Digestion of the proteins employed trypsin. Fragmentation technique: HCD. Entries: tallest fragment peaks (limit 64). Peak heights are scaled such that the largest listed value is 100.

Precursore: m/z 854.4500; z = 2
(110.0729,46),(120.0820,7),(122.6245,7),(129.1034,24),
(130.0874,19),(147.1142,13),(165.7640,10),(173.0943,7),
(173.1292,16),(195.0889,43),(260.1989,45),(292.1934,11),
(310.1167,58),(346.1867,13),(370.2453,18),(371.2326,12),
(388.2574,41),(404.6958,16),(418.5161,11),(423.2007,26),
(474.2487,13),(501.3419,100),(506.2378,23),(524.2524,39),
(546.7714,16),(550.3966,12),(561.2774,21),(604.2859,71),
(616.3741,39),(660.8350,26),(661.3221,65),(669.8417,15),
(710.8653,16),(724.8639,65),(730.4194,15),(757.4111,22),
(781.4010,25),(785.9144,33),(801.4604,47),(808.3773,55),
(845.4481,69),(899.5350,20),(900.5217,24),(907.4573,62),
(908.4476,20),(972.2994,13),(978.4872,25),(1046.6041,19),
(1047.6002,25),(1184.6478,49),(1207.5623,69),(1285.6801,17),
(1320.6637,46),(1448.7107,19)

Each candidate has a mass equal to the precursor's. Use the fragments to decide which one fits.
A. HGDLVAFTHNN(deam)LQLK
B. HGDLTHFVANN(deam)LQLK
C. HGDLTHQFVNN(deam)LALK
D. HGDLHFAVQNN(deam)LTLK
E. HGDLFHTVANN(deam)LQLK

B. The counts of b and y ions that match are 19 for A, 27 for B, 14 for C, 11 for D and 24 for E.

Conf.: very strong
Peak identities: 501.3419 = y4+, 604.2859 = b11++, 1207.5623 = b11+, 845.4481 = precursor-H2O++, 661.3221 = b6+, 724.8639 = b13++, 907.4573 = b8+, 310.1167 = b3+, 808.3773 = b7+, 1184.6478 = y10+, 801.4604 = y7+, 1320.6637 = b12+, 110.0729 = H immonium, 260.1989 = y2+, 195.0889 = b2+, 388.2574 = y3+, 524.2524 = b5+, 616.3741 = y5+, 785.9144 = y14++, 660.8350 = b12++, 423.2007 = b4+, 1047.6002 = y9+, 781.4010 = b14++, 978.4872 = b9+, 129.1034 = y1-H2O+, 900.5217 = y8+, 506.2378 = b5-H2O+, 757.4111 = y13++, 1448.7107 = b13+, 130.0874 = y1-NH3+, 370.2453 = y3-H2O+, 1285.6801 = y11+, 404.6958 = b7++, 546.7714 = b10++, 730.4194 = y6+, 147.1142 = y1+, 371.2326 = y3-NH3+, 120.0820 = F immonium